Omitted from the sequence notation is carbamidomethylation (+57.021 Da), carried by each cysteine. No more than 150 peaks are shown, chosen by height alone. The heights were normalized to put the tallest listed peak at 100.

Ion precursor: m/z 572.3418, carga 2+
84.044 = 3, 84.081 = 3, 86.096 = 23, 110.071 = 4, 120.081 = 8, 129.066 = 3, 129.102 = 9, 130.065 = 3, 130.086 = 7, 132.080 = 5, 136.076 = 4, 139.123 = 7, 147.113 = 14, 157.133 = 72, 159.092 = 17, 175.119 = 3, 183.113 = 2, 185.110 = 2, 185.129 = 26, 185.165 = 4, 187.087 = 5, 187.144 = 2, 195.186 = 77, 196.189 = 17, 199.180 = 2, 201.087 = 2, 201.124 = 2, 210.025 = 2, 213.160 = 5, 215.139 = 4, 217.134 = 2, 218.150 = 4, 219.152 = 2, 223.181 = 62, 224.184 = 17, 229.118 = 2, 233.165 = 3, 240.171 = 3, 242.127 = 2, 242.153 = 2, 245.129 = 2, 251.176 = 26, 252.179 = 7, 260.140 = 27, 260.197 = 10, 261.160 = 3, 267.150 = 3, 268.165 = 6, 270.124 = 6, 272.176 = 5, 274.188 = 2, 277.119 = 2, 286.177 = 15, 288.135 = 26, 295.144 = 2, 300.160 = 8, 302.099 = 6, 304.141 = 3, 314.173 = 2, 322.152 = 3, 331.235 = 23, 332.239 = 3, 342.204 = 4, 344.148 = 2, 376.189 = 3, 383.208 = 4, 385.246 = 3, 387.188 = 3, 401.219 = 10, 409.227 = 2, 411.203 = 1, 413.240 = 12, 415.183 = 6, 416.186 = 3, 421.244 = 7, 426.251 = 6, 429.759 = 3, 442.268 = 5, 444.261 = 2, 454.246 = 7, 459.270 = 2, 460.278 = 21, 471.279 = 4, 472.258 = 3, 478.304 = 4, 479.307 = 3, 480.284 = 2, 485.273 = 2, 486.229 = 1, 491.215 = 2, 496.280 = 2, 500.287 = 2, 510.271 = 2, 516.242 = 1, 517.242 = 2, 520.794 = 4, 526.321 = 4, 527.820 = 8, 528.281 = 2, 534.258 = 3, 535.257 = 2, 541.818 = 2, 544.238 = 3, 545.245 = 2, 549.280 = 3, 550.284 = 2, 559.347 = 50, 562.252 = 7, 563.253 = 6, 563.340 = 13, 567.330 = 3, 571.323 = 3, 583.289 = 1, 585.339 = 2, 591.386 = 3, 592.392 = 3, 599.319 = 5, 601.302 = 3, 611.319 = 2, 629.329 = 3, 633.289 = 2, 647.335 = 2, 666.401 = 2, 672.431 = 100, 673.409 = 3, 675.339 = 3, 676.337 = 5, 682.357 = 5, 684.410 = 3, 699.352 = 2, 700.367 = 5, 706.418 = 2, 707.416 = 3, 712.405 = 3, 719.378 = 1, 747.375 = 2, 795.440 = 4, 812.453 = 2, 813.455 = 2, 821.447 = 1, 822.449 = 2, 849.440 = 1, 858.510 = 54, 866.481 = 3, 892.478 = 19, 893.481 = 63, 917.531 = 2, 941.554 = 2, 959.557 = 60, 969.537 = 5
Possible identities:
* ALTWLVEALK, 0.99
Molecular formula: C55H90N12O14
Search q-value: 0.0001
Source protein: Septum site-determining protein minD chloroplastic (KIW84_012691, A0A9D5GWZ4)
Order taken from the database: A1-L2
Ions assigned: y6 (672.431), a2 (157.133), y8 (959.557), y7 (858.510), y5 (559.347), int. TW-CO (260.140), b2 (185.129), int. TW (288.135), y3 (331.235), L/I immonium (86.096), y4 (460.278), W immonium (159.092), b3 (286.177), y1 (147.113), parent-H2O^2 (563.340), int. LVEA (413.240), int. LTW (401.219), y2 (260.197), y1-H2O (129.102), y9-H2O^2 (527.820), b4-H2O (454.246), y7-NH3^2 (421.244), y1-NH3 (130.086), b3-H2O (268.165), int. TW-H2O (270.124), int. LV (213.160), y4-H2O (442.268), int. LV-CO (185.165), y8-H2O^2 (471.279), int. LTW-H2O (383.208), b7-H2O (795.440), int. LT (215.139), int. LVE (342.204), E-H2O immonium (84.044), K-NH3 immonium (84.081), b5-H2O (567.330), b8-H2O (866.481), b4 (472.258), y7^2 (429.759), y3 iso1 (332.239), b6 (684.410), a4 (444.261), int. EA (201.087), int. TWLV (500.287), int. VE (229.118), y8^2 (480.284), int. LT-CO (187.144), b5 (585.339), int. VE-CO (201.124), b6-H2O (666.401), int. EAL (314.173), int. WLVE (528.281), y8-H2O (941.554)

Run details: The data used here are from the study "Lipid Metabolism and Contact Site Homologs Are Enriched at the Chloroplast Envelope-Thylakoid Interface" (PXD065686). Taxon: Lathyrus oleraceus. Sample conditions: material: chloroplast membrane fraction; extract: sucrose gradient membrane fraction, in-gel tryptic digest. Digestion enzyme: trypsin. Instrument = Orbitrap Eclipse.